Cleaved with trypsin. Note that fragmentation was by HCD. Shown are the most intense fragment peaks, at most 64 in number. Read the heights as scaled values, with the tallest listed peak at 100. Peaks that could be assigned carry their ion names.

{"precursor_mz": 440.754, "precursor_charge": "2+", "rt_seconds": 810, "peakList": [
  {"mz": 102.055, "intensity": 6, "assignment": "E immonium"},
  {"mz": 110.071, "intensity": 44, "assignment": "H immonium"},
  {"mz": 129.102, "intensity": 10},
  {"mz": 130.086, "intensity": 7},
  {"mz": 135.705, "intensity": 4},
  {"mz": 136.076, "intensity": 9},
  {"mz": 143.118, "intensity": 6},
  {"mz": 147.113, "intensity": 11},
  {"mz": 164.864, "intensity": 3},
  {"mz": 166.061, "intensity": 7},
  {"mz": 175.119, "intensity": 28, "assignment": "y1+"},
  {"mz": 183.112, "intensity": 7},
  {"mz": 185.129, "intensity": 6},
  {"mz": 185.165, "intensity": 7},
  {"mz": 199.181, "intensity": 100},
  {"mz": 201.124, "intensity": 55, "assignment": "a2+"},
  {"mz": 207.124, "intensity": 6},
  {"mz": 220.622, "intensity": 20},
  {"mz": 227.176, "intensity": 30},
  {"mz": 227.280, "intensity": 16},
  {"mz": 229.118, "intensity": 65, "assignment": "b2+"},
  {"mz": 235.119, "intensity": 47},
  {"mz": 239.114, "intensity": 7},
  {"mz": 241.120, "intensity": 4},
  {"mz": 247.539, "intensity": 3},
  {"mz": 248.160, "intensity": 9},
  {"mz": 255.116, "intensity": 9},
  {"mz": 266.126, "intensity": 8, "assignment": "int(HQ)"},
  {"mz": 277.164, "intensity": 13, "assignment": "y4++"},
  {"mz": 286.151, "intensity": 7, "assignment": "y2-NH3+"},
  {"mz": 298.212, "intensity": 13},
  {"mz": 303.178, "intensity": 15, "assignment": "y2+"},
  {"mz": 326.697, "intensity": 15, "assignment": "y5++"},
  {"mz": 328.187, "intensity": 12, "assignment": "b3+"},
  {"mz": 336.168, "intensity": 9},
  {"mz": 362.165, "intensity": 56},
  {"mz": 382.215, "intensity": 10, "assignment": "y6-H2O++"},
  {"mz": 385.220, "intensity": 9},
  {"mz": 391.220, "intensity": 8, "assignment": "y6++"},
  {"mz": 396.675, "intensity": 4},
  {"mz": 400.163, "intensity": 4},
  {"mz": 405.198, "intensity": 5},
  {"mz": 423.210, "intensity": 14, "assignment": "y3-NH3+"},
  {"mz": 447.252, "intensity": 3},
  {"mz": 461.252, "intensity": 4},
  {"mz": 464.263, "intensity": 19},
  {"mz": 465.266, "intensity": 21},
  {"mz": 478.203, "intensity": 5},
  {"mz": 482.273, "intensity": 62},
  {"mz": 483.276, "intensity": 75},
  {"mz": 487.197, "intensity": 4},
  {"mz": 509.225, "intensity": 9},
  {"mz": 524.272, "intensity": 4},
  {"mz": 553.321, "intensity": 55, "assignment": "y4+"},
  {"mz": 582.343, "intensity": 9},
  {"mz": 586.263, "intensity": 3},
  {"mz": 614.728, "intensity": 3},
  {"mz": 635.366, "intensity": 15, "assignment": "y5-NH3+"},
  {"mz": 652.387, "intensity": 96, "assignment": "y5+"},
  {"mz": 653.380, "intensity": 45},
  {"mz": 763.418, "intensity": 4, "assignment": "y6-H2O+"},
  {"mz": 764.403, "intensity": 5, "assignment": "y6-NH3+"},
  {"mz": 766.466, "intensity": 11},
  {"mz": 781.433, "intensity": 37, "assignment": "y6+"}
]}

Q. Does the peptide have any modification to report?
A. No.

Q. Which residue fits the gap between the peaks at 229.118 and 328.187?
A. The gap equals 99.069 and corresponds to valine (V), which has a residue mass of 99.068.

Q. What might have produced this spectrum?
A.
1) VEVIHQR | 0.98

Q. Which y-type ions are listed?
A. y1, y2, y4, y5 and y6.

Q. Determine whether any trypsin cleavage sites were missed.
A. There are none.

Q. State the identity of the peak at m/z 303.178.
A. m/z: 303.178 | Ion: y2+ | Description: the last 2 residues (QR), charge 1+

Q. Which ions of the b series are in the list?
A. b2 and b3.